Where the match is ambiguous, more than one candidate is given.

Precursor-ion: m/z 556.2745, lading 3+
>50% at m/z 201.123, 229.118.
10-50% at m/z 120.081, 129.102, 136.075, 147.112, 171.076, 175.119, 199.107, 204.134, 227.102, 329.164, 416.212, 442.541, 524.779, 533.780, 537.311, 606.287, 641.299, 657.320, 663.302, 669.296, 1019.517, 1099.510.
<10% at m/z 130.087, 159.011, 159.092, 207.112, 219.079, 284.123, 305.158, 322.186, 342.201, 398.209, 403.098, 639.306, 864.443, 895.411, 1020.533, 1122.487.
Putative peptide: DLLPEGFTHPGSPN[Deamidated]GK (99%)
Modified residues: deamidation on N14 | Monoisotopic mass: 1665.7999 Da | Share of listed intensity explained: 69% | Protein: Isoleucine--tRNA ligase (ileS, A0ABM5LW45) | Position in protein: 501-516 | Protein's organism: Bacillus atrophaeus | Measured neutral mass: 1665.802 Da | Stretches of unproven order: D1-L2, P4-E5, G6-F7, T8-H9, P10-S12, P13-N14
Assignments: 201.12 [a2], 229.12 [b2], 657.32 [y7], 204.13 [y2], 129.10 [y1-H2O], 663.30 [y13(2+)], 120.08 [immonium F], 147.11 [y1], 669.30 [internal PEGFTH], 416.21 [y4], 227.10 [internal PE], 199.11 [internal PE-CO], 442.54 [y13(3+)], 1099.51 [y11], 329.16 [y7(2+)], 895.41 [y9], 130.09 [y1-NH3], 639.31 [y7-H2O], 284.12 [internal PEG], 342.20 [b3]

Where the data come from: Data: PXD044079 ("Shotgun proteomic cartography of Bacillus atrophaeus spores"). The sample derives from Bacillus atrophaeus ATCC 9372. Recorded for this sample: strain: ATCC 9372; material: spores; extract: SDS-PAGE single band, trypsin digest. Digestion: trypsin. The data come from Q Exactive HF.